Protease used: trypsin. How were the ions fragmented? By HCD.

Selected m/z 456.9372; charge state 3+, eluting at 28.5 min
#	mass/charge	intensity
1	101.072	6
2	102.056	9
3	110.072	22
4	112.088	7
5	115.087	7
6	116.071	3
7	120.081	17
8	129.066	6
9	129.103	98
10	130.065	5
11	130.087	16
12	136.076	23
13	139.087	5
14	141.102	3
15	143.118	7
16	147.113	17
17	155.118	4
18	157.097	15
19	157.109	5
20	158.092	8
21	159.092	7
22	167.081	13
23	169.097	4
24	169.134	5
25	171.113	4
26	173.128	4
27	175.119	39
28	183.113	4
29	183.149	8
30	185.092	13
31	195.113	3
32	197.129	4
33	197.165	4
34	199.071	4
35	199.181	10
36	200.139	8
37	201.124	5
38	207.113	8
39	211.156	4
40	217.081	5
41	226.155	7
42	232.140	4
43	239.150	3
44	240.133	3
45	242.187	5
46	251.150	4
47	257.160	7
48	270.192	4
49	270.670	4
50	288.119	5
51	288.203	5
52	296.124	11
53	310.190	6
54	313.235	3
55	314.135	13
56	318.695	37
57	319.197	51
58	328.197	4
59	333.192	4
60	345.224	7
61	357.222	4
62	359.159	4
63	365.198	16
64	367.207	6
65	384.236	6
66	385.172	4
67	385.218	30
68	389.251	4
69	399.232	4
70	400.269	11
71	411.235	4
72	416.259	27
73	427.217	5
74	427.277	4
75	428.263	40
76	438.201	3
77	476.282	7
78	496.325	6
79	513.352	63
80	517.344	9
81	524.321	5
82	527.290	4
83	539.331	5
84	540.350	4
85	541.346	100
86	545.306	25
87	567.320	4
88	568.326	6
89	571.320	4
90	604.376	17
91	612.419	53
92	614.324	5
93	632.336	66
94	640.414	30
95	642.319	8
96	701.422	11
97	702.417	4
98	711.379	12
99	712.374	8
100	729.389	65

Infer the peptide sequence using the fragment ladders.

For the precursor at m/z 456.9372 in charge state 3+, the neutral mass is 1367.790 Da.

y-ion ladder, read starting at the C-terminus, from H2O plus a proton (19.018):
y1 175.119: +156.101 = R
y3 345.224: +170.105 = a mass that would fit A + V, or G + L/I
y4 416.259: +71.035 = A
y5 545.306: +129.047 = E
y6 632.336: +87.030 = S
y7 729.389: +97.053 = P
What is left from the last y ion to MH+: 639.41 = a gap (residues unknown)

We read the b series from the N-terminus, starting from a proton (1.007):
b(n) 357.222: +356.215 = a gap (residues unknown)
b(n) 428.263: +71.041 = A
b(n) 541.346: +113.083 = L/I
b(n) 640.414: +99.068 = V

Sequence with mass gaps: [356.215]ALVPSEA[170.105]R. L is written for L/I.

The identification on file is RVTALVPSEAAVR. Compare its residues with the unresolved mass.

Gap 356.215 -> RVT (356.217)
Gap 170.105 -> AV (170.106)
Total: 1367.788 Da calculated, 1367.790 Da from the precursor.

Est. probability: 99%
Labelled peaks:
Imm-E	102.056
Imm-R-NH3	112.088
y1-H2O	157.109
y1-NH3	158.092
y1	175.119
b2-NH3	239.150
y2-NH3	257.160
int. SEA	288.119
int. PSE-H2O	296.124
int. PSE	314.135
y3-NH3	328.197
y3	345.224
b3	357.222
int. SEAA	359.159
y7++	365.198
int. PSEA	385.172
y4-NH3	399.232
a4	400.269
b4-NH3	411.235
y4	416.259
b4	428.263
a5	513.352
b5-NH3	524.321
y5-H2O	527.290
b5	541.346
y5	545.306
a6	612.419
y6-H2O	614.324
y6	632.336
b6	640.414
y7-H2O	711.379
y7	729.389